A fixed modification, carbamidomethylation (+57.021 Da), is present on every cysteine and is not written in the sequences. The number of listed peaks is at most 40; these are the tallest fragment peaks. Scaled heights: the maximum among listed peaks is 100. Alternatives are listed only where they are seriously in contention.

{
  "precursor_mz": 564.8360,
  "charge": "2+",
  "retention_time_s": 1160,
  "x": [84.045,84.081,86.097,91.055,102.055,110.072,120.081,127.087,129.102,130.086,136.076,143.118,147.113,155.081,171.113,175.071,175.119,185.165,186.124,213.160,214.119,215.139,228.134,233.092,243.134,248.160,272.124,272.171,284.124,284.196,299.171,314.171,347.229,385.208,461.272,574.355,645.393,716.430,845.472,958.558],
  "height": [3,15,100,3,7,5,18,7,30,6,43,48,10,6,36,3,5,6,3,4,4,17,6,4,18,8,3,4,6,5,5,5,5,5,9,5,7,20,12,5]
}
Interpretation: AVIEAAINVTK - confident, 99%
Formula: C50H89N13O16
Explained intensity: 80%
Stretches of unproven order: A1-V2
Annotated peaks: [(84.045, "immonium E-H2O"), (84.081, "immonium K-NH3"), (86.097, "immonium L/I"), (102.055, "immonium E"), (129.102, "y1-H2O"), (130.086, "y1-NH3"), (143.118, "a2"), (147.113, "y1"), (171.113, "b2"), (185.165, "internal VI-CO"), (186.124, "internal NV-CO"), (213.160, "internal VI"), (214.119, "internal NV"), (215.139, "internal IE-CO"), (228.134, "internal IN"), (243.134, "internal IE"), (248.160, "y2"), (272.124, "internal EAA"), (284.196, "b3"), (299.171, "internal AIN"), (314.171, "internal IEA"), (347.229, "y3"), (385.208, "internal IEAA"), (461.272, "y4"), (574.355, "y5"), (645.393, "y6"), (716.430, "y7"), (845.472, "y8"), (958.558, "y9")]

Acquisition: The digest was prepared with trypsin. Fragment spectra were generated by HCD and measured on Q Exactive.